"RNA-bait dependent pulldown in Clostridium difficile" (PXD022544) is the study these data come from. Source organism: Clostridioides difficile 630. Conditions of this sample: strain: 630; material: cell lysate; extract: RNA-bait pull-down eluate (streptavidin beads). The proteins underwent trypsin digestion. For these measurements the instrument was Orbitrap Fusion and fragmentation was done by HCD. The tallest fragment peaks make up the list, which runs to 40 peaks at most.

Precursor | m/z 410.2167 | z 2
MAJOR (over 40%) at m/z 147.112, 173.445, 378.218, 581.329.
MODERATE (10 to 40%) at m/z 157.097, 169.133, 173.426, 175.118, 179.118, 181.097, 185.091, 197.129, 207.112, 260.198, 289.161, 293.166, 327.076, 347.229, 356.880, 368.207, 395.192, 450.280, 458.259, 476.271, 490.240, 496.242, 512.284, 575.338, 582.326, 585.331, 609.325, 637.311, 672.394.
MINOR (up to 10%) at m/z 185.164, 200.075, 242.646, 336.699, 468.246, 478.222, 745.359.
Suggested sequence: M[+15.9949]PVESLK
Confidence: almost certain, 99%
Modifications: oxidation on M1 | Formula: C35H62N8O12S | Mass error: -2.4 ppm | Explained intensity: 38% | Cleavages seen: 6 of 6 | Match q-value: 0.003 | Species: Clostridioides difficile
Peak labels:
147.112  y1
378.218  parent-CH4SO++
672.394  y6
347.229  y3
496.242  b5-CH4SO
609.325  b6-CH4SO
575.338  y5
476.271  y4
458.259  y4-H2O
260.198  y2
181.097  b2-CH4SO
336.699  y6++